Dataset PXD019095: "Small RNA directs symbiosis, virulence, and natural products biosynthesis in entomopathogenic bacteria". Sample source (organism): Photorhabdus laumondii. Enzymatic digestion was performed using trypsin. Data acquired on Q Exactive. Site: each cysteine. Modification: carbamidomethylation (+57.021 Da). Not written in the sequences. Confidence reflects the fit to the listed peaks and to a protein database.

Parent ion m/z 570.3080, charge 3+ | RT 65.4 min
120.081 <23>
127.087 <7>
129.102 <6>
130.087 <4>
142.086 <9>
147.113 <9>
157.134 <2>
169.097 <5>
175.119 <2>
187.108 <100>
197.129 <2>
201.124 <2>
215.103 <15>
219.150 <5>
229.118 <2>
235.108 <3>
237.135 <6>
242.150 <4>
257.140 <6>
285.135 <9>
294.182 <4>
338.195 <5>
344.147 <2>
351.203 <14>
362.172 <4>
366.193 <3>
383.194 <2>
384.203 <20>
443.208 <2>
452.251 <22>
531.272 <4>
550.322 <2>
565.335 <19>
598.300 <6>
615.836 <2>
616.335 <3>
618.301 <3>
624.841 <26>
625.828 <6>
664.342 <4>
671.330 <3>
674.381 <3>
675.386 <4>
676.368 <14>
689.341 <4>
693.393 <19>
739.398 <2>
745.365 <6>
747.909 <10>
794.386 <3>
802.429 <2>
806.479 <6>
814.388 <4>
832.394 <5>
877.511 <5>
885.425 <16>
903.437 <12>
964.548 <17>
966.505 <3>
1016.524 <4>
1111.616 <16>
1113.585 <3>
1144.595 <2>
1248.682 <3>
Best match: DVFVHFSAIQITGFK [firm, 99%]
Mods: none
Mass error: +2.2 ppm
Intensity explained: 86%
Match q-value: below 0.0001
Species: Photorhabdus laumondii
Precursor neutral mass: 1707.902 Da
Peak assignments: a2 187.11, y11^2 624.84, immonium F 120.08, y4 452.25, int(FVH) 384.20, y5 565.34, y6 693.39, y9 964.55, b8-H2O 885.43, y10 1111.62, b2 215.10, y3 351.20, y6-NH3 676.37, b8 903.44, y13^2 747.91, int(HF) 285.14, y1 147.11, y7 806.48, b6 745.37, int(HF-CO) 257.14, b5 598.30, y1-H2O 129.10, int(VH) 237.14, b7 832.39, y8 877.51, y6-H2O^2 338.20, int(IQ) 242.15, y6-H2O 675.39, y1-NH3 130.09, b7-H2O 814.39, b9 1016.52, y2 294.18, b3 362.17, int(FVHF) 531.27, y11 1248.68, y11-H2O^2 iso1 616.34, y12^2 674.38, int(FS) 235.11, int(HFSA) 443.21, y11-H2O^2 615.84, y13-NH3^2 739.40